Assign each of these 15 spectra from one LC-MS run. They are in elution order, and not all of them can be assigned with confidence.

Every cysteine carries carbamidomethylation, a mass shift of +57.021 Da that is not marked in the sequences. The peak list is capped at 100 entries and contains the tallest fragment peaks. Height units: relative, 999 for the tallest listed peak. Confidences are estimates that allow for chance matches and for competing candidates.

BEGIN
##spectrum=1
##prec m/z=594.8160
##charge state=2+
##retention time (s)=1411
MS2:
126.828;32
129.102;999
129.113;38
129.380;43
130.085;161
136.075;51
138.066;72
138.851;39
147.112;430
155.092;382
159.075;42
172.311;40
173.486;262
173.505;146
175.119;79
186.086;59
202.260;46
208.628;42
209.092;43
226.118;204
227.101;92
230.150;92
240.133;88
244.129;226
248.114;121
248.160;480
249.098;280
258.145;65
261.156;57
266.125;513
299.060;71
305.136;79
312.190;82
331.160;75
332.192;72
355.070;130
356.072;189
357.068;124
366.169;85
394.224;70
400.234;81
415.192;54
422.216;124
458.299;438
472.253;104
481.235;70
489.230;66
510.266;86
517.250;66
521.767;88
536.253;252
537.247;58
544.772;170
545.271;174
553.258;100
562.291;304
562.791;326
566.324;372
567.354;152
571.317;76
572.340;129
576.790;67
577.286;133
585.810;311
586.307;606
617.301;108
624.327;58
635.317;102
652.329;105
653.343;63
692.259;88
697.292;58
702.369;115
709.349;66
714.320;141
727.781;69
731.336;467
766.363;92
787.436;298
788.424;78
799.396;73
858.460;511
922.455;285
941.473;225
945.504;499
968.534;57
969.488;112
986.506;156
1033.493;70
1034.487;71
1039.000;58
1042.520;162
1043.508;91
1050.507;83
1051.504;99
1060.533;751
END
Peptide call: KDSASQNPLTK
Chance of being right: 0.99
Lower-ranked matches: none found
Peaks accounted for: 147.112 y1, 248.160 y2, 458.299 y4, 572.340 y5, 787.436 y7, 394.224 y7^2, 858.460 y8, 945.504 y9, 1060.533 y10, 244.129 b2, 331.160 b3, 489.230 b5, 617.301 b6, 731.336 b7, 366.169 b7^2, 941.473 b9, 1042.520 b10, 521.767 b10^2, 129.102 y1-H2O, 130.085 y1-NH3, 230.150 y2-H2O, 1043.508 y10-NH3, 226.118 b2-H2O, 227.101 b2-NH3, 714.320 b7-NH3, 585.810 prec-H2O^2, 586.307 prec-NH3^2, 159.075 internal SA, 312.190 internal PLT

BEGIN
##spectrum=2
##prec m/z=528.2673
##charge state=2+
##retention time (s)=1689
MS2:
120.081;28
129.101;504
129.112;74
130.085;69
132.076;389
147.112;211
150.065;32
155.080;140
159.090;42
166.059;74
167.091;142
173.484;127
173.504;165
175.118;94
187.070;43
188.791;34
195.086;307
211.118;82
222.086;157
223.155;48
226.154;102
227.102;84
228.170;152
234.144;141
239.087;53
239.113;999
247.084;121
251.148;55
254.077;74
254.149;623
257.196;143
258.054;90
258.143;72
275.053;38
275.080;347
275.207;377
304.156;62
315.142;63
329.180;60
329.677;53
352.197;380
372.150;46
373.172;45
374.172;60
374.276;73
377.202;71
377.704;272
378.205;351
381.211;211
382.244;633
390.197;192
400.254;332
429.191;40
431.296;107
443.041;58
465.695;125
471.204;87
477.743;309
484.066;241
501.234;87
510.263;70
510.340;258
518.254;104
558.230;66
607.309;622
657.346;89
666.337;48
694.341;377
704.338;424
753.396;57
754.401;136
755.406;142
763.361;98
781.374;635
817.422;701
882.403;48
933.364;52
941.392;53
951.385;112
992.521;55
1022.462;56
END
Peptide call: THIWQNEK
Chance of being right: 0.99
Lower-ranked matches: none found
Peaks accounted for: 147.112 y1, 390.197 y3, 518.254 y4, 704.338 y5, 817.422 y6, 477.743 y7^2, 239.113 b2, 352.197 b3, 666.337 b5, 129.101 y1-H2O, 130.085 y1-NH3, 258.143 y2-H2O, 373.172 y3-NH3, 501.234 y4-NH3, 763.361 b6-NH3, 211.118 a2, 372.150 internal QNE, 558.230 internal WQNE, 159.090 imm W
Looks chimeric with: NCSSPEFSK (2+), giving 234.144 y2, 275.080 b2, 381.211 y3, 607.309 y5, 694.341 y6, 781.374 y7

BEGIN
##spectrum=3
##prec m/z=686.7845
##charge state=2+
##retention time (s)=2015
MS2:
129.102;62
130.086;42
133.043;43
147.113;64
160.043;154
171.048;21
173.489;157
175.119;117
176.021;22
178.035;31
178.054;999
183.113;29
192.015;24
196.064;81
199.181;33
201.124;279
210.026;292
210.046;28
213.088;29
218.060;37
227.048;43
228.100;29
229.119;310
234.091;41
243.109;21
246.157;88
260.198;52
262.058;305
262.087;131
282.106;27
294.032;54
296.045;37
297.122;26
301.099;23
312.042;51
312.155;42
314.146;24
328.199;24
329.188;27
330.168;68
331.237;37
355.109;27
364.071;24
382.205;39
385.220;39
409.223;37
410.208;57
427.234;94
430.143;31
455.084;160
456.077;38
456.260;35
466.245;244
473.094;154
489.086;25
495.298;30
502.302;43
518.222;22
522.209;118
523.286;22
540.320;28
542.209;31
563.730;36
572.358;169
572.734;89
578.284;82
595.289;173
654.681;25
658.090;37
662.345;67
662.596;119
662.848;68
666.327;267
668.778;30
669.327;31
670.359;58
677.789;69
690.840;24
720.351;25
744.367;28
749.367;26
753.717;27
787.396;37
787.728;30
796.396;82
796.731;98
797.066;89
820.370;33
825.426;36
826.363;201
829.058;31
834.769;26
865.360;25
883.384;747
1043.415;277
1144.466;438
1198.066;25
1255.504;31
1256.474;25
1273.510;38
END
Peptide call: VETCGCAEGYAR
Chance of being right: 0.99
Lower-ranked matches: none found
Peaks accounted for: 175.119 y1, 246.157 y2, 409.223 y3, 466.245 y4, 595.289 y5, 666.327 y6, 826.363 y7, 883.384 y8, 1043.415 y9, 522.209 y9^2, 1144.466 y10, 572.734 y10^2, 1273.510 y11, 229.119 b2, 330.168 b3, 865.360 y8-H2O, 563.730 y10-H2O^2, 1255.504 y11-H2O, 1256.474 y11-NH3, 312.155 b3-H2O, 201.124 a2, 677.789 prec-H2O^2, 218.060 internal CG, 234.091 internal TC-CO, 262.087 internal TC, 133.043 imm C(cam)

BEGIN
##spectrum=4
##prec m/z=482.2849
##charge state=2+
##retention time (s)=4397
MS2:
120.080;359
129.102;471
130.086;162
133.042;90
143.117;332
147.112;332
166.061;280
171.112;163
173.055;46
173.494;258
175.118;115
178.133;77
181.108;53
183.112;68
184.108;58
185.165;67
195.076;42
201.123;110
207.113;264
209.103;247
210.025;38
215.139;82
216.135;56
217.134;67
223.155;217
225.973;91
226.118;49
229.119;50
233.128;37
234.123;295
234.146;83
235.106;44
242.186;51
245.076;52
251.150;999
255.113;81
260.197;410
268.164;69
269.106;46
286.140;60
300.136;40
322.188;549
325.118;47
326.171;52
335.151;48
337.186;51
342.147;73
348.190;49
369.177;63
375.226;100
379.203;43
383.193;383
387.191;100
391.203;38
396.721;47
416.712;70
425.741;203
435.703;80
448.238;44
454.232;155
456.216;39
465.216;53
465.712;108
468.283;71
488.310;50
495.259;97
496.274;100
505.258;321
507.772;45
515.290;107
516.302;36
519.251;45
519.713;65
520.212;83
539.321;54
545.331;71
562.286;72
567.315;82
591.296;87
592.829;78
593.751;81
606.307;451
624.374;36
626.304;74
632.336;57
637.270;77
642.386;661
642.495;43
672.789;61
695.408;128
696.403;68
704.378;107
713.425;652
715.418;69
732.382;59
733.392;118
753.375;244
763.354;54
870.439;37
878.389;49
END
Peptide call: LHAPGLDLK
Chance of being right: 0.99
Lower-ranked matches: none found
Peaks accounted for: 147.112 y1, 260.197 y2, 375.226 y3, 488.310 y4, 545.331 y5, 642.386 y6, 713.425 y7, 425.741 y8^2, 251.150 b2, 322.188 b3, 704.378 b7, 129.102 y1-H2O, 130.086 y1-NH3, 242.186 y2-H2O, 624.374 y6-H2O, 695.408 y7-H2O, 696.403 y7-NH3, 223.155 a2, 226.118 internal APG, 268.164 internal PGL, 286.140 internal GLD, 383.193 internal PGLD
Looks chimeric with: VASFCDHMFNSK (3+), giving 171.112 b2, 234.146 y2, 348.190 y3, 495.259 y4, 763.354 y6, 878.389 y7

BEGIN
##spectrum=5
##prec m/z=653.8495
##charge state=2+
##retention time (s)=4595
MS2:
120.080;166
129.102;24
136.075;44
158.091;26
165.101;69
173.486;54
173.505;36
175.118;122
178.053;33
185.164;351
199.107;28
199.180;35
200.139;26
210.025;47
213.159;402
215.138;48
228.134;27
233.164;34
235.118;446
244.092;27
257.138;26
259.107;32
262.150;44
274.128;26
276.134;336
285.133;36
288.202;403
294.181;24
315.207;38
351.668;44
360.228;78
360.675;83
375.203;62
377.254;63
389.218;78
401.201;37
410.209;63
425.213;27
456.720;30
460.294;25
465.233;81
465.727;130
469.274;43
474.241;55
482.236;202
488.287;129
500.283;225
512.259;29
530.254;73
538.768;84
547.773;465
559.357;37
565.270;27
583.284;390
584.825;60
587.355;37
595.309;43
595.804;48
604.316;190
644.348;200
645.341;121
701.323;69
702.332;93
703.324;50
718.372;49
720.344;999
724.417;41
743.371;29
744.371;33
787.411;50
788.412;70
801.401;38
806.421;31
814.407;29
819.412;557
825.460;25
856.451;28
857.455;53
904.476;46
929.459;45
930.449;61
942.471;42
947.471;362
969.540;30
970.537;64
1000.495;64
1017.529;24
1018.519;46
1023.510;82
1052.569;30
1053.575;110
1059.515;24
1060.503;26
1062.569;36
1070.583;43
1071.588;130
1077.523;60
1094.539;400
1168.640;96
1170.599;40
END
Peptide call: VLFQVHTGYSR
Chance of being right: 0.99
Lower-ranked matches: none found
Peaks accounted for: 175.118 y1, 262.150 y2, 425.213 y3, 482.236 y4, 583.284 y5, 720.344 y6, 360.675 y6^2, 819.412 y7, 410.209 y7^2, 947.471 y8, 474.241 y8^2, 1094.539 y9, 547.773 y9^2, 604.316 y10^2, 213.159 b2, 360.228 b3, 488.287 b4, 587.355 b5, 724.417 b6, 825.460 b7, 158.091 y1-NH3, 565.270 y5-H2O, 702.332 y6-H2O, 351.668 y6-H2O^2, 801.401 y7-H2O, 401.201 y7-H2O^2, 929.459 y8-H2O, 930.449 y8-NH3, 465.233 y8-H2O^2, 465.727 y8-NH3^2, 538.768 y9-H2O^2, 595.309 y10-H2O^2, 595.804 y10-NH3^2, 185.164 a2, 460.294 a4, 559.357 a5, 645.341 prec-NH3^2, 200.139 internal QV-CO, 228.134 internal QV, 276.134 internal FQ, 375.203 internal FQV, 389.218 internal LFQ, 512.259 internal FQVH, 120.080 imm F, 136.075 imm Y
Looks chimeric with: HPTLLQDPDLR (2+), giving 235.118 b2, 288.202 y2, 500.283 y4, 743.371 y6, 856.451 y7, 969.540 y8, 1070.583 y9

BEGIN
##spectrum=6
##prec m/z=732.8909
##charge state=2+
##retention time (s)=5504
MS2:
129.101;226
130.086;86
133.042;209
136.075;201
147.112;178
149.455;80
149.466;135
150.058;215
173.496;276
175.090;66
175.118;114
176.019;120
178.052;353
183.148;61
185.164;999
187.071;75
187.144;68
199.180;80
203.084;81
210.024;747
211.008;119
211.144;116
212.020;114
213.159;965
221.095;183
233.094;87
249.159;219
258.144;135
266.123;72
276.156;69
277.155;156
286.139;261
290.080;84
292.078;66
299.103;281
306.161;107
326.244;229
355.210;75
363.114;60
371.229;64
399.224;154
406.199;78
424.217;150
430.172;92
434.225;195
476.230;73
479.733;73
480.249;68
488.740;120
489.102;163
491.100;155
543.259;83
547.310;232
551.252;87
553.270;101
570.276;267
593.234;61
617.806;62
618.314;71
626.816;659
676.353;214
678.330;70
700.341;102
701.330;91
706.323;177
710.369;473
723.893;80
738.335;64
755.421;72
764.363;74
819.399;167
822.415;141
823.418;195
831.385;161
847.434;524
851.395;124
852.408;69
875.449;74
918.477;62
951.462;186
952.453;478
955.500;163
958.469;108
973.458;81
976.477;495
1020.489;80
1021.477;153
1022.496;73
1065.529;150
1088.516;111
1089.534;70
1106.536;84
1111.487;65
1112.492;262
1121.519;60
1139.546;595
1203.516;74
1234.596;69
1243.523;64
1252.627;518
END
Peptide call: LVLYEHYLGTEK
Chance of being right: 0.99
Lower-ranked matches: none found
Peaks accounted for: 147.112 y1, 276.156 y2, 434.225 y4, 547.310 y5, 710.369 y6, 847.434 y7, 424.217 y7^2, 976.477 y8, 488.740 y8^2, 1139.546 y9, 570.276 y9^2, 1252.627 y10, 626.816 y10^2, 676.353 y11^2, 213.159 b2, 326.244 b3, 755.421 b6, 918.477 b7, 129.101 y1-H2O, 130.086 y1-NH3, 258.144 y2-H2O, 958.469 y8-H2O, 479.733 y8-H2O^2, 1121.519 y9-H2O, 1234.596 y10-H2O, 617.806 y10-H2O^2, 185.164 a2, 723.893 prec-H2O^2, 249.159 internal LY-CO, 277.155 internal LY, 406.199 internal LYE, 430.172 internal YEH, 543.259 internal LYEH, 593.234 internal YEHY, 136.075 imm Y

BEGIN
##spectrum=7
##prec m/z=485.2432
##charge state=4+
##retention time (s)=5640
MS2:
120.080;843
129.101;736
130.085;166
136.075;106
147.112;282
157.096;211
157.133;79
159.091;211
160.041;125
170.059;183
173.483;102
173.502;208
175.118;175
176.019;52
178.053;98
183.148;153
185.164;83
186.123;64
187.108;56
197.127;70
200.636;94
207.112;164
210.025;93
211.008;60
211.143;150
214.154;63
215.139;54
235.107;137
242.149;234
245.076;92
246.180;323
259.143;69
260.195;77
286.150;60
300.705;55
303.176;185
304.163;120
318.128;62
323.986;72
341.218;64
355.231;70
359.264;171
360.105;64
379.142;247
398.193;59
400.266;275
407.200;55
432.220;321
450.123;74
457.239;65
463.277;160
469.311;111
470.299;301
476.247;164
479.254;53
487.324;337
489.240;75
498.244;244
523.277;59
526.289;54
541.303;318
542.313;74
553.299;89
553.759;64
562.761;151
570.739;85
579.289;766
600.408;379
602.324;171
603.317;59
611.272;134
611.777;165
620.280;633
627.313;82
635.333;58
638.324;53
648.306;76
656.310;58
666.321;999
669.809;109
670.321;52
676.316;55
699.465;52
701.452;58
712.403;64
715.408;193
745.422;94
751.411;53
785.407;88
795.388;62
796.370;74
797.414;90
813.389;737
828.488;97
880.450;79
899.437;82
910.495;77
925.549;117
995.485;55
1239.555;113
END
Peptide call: FGDFVWRSEDELGPRK
Chance of being right: 0.85
Lower-ranked matches: none found
Peaks accounted for: 147.112 y1, 400.266 y3, 200.636 y3^2, 995.485 b8, 498.244 b8^2, 562.761 b9^2, 1239.555 b10, 620.280 b10^2, 129.101 y1-H2O, 130.085 y1-NH3, 797.414 y7-NH3, 489.240 b8-H2O^2, 553.759 b9-H2O^2, 611.272 b10-H2O^2, 120.080 imm F, 159.091 imm W, 611.777 b10-H2O^2 isotope

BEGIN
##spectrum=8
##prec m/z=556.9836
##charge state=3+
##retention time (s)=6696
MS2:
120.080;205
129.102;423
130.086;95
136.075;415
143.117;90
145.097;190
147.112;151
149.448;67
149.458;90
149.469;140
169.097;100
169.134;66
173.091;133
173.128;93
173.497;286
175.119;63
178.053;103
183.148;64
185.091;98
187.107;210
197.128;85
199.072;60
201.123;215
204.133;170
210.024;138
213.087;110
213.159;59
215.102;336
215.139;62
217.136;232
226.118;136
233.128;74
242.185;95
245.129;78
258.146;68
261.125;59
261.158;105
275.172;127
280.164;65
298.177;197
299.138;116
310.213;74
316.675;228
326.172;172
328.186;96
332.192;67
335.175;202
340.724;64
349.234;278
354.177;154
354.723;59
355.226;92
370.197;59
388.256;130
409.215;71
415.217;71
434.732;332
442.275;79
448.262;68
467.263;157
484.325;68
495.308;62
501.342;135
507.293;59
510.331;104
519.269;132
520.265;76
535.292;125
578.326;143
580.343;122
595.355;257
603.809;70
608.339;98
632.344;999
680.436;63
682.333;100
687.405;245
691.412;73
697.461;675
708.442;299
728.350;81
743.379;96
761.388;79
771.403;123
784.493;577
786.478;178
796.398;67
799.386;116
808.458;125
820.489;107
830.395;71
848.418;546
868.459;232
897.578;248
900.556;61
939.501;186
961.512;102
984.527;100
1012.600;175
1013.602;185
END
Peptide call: KLPQQLLSEPSLMGK
Chance of being right: 0.99
Lower-ranked matches: none found
Peaks accounted for: 147.112 y1, 204.133 y2, 335.175 y3, 448.262 y4, 535.292 y5, 632.344 y6, 316.675 y6^2, 761.388 y7, 848.418 y8, 961.512 y9, 242.185 b2, 595.355 b5, 298.177 b5^2, 708.442 b6, 354.723 b6^2, 129.102 y1-H2O, 130.086 y1-NH3, 187.107 y2-NH3, 743.379 y7-H2O, 830.395 y8-H2O, 578.326 b5-NH3, 691.412 b6-NH3, 354.177 internal PQQ, 467.263 internal LPQQ, 580.343 internal PQQLL

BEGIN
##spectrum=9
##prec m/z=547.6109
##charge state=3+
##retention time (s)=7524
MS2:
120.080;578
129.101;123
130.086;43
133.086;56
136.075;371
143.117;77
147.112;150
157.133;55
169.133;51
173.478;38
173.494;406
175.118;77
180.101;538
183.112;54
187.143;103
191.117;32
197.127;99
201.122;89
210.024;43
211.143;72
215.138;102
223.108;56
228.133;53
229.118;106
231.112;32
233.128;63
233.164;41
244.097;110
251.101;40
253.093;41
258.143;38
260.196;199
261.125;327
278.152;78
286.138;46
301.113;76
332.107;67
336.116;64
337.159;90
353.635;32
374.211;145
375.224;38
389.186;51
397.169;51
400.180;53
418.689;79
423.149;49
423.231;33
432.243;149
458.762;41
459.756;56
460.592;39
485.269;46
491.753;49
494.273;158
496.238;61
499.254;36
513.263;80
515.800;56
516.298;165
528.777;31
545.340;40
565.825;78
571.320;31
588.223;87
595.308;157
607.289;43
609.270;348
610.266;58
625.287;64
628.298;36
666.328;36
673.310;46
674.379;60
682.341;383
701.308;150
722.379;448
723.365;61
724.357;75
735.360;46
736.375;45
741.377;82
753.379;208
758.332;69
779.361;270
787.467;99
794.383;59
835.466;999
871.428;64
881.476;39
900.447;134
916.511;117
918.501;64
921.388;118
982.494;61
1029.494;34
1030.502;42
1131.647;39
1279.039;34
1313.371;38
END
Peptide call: LNEGVVEFASYGDLK
Chance of being right: 0.99
Lower-ranked matches: none found
Peaks accounted for: 147.112 y1, 260.196 y2, 375.224 y3, 432.243 y4, 595.308 y5, 682.341 y6, 753.379 y7, 900.447 y8, 1029.494 y9, 228.133 b2, 513.263 b5, 741.377 b7, 129.101 y1-H2O, 130.086 y1-NH3, 735.360 y7-H2O, 397.169 b4-NH3, 496.238 b5-NH3, 723.365 b7-H2O, 724.357 b7-NH3, 871.428 b8-NH3, 485.269 a5, 286.138 internal EGV, 301.113 internal NEG, 336.116 internal YGD, 400.180 internal NEGV, 423.149 internal SYGD, 120.080 imm F, 136.075 imm Y, 1030.502 y9 isotope
Looks chimeric with: LM[Oxidation]LLDATFR (2+), giving 175.118 y1, 261.125 b2, 374.211 b3, 494.273 y4, 722.379 y6, 835.466 y7

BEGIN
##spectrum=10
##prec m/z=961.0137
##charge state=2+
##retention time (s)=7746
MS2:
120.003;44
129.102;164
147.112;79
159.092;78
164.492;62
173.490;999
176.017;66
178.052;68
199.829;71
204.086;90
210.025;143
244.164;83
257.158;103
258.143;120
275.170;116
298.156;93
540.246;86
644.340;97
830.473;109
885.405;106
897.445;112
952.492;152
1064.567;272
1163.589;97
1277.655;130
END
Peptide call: KWSIENVSFGSGGALLQK
Chance of being right: 0.90
Lower-ranked matches: none found
Peaks accounted for: 147.112 y1, 275.170 y2, 830.473 y9, 1064.567 y11, 644.340 b5, 129.102 y1-H2O, 257.158 y2-H2O, 258.143 y2-NH3, 298.156 b2-NH3, 952.492 prec-NH3^2, 159.092 imm W

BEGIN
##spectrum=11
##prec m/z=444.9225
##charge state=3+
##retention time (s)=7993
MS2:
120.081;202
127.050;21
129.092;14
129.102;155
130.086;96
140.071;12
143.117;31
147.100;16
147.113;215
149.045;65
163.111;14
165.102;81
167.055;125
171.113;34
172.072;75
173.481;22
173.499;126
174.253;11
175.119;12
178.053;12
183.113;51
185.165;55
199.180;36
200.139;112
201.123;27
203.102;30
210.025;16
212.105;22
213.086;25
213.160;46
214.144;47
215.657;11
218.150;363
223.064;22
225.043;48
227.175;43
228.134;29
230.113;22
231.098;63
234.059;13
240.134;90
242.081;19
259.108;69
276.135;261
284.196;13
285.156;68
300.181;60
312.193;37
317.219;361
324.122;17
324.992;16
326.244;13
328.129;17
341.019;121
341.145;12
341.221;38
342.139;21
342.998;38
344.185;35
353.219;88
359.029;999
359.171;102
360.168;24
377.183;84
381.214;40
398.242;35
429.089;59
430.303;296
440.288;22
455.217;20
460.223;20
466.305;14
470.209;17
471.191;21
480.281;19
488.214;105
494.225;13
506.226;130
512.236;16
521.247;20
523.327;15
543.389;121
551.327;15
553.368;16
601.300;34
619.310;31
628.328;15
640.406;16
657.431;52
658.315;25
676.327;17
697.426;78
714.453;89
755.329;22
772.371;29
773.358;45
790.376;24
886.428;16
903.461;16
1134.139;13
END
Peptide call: FQTELGNLLVAK
Chance of being right: 0.99
Lower-ranked matches: none found
Peaks accounted for: 147.113 y1, 218.150 y2, 317.219 y3, 430.303 y4, 215.657 y4^2, 543.389 y5, 657.431 y6, 714.453 y7, 276.135 b2, 377.183 b3, 506.226 b4, 619.310 b5, 676.327 b6, 790.376 b7, 903.461 b8, 129.102 y1-H2O, 130.086 y1-NH3, 200.139 y2-H2O, 201.123 y2-NH3, 640.406 y6-NH3, 697.426 y7-NH3, 259.108 b2-NH3, 359.171 b3-H2O, 488.214 b4-H2O, 601.300 b5-H2O, 658.315 b6-H2O, 772.371 b7-H2O, 886.428 b8-NH3, 143.117 internal LG-CO, 171.113 internal LG, 172.072 internal GN, 185.165 internal LV-CO, 199.180 internal LL-CO, 203.102 internal TE-CO, 212.105 internal QT-H2O, 213.086 internal TE-H2O, 213.160 internal LV, 227.175 internal LL, 228.134 internal NL, 230.113 internal QT, 231.098 internal TE, 284.196 internal LVA, 285.156 internal LGN, 326.244 internal LLV, 341.221 internal NLL, 344.185 internal TEL, 398.242 internal LGNL, 440.288 internal NLLV, 120.081 imm F

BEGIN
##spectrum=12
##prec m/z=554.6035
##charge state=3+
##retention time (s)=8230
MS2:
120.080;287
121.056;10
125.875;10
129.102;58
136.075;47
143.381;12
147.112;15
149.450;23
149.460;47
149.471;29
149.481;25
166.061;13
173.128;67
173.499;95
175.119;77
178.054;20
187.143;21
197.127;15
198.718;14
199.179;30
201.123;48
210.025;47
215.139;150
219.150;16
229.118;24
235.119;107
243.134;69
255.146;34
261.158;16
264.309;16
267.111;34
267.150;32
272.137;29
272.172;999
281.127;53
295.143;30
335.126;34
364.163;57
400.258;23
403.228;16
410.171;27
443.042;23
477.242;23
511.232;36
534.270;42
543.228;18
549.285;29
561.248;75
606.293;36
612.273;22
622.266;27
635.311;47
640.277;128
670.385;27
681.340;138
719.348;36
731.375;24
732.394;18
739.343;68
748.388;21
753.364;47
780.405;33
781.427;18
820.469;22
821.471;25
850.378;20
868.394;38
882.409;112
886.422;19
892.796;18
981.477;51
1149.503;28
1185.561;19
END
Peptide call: IEPHEFEVFFDPR
Chance of being right: 0.99
Lower-ranked matches: none found
Peaks accounted for: 175.119 y1, 272.172 y2, 534.270 y4, 681.340 y5, 780.405 y6, 1185.561 y9, 243.134 b2, 477.242 b4, 606.293 b5, 753.364 b6, 882.409 b7, 981.477 b8, 255.146 y2-NH3, 215.139 a2, 201.123 internal EV-CO, 229.118 internal EV, 235.119 internal PH, 267.111 internal HE, 267.150 internal FF-CO, 295.143 internal FF, 364.163 internal EPH, 410.171 internal FFD, 511.232 internal PHEF, 640.277 internal PHEFE, 739.343 internal PHEFEV, 120.080 imm F

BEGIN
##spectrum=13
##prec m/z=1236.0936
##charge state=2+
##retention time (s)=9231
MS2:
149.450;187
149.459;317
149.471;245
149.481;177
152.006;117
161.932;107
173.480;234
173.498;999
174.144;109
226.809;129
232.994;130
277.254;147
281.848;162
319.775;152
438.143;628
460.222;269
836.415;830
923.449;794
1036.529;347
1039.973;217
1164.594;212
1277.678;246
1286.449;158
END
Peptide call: NYCIDSLEQAIQLSPDNTYVK
Chance of being right: 0.90
Lower-ranked matches: none found
Peaks accounted for: 836.415 y7, 923.449 y8, 1036.529 y9, 1164.594 y10, 1277.678 y11, 438.143 b3

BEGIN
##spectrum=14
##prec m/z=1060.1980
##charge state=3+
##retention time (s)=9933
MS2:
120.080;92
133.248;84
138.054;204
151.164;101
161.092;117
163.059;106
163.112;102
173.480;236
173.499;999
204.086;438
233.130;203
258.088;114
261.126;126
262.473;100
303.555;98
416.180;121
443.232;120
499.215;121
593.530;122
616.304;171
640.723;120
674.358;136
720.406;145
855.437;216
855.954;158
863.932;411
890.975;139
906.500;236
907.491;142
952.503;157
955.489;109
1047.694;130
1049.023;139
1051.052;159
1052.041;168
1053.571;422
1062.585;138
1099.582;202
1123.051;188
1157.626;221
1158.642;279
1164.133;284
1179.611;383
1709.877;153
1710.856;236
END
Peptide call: TSTGSTSTVLFSTQAPVEDAVFSEVTNFKK
Chance of being right: 0.60
Lower-ranked matches: none found
Peaks accounted for: 952.503 y8, 1099.582 y9, 1709.877 y15, 855.437 y15^2, 890.975 y16^2, 1049.023 y19^2, 416.180 b5-H2O, 161.092 a2, 120.080 imm F

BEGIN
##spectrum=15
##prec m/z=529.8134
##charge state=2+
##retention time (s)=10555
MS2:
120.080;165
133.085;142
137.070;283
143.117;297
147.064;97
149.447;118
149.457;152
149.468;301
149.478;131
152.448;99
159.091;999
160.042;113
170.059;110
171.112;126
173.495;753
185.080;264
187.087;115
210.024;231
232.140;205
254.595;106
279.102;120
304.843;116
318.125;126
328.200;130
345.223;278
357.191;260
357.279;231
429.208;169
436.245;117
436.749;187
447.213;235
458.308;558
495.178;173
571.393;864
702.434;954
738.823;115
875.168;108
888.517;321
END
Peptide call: GLWMLLLGR
Chance of being right: 0.99
Lower-ranked matches: none found
Peaks accounted for: 232.140 y2, 345.223 y3, 458.308 y4, 571.393 y5, 702.434 y6, 888.517 y7, 171.112 b2, 357.191 b3, 328.200 y3-NH3, 436.245 y7-NH3^2, 143.117 a2, 318.125 internal WM, 159.091 imm W

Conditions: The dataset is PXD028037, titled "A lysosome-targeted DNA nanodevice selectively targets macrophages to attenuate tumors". The specimen is from Mus musculus. Proteolytic enzyme: trypsin. MS2 spectra: HCD, acquired on Orbitrap Fusion Lumos.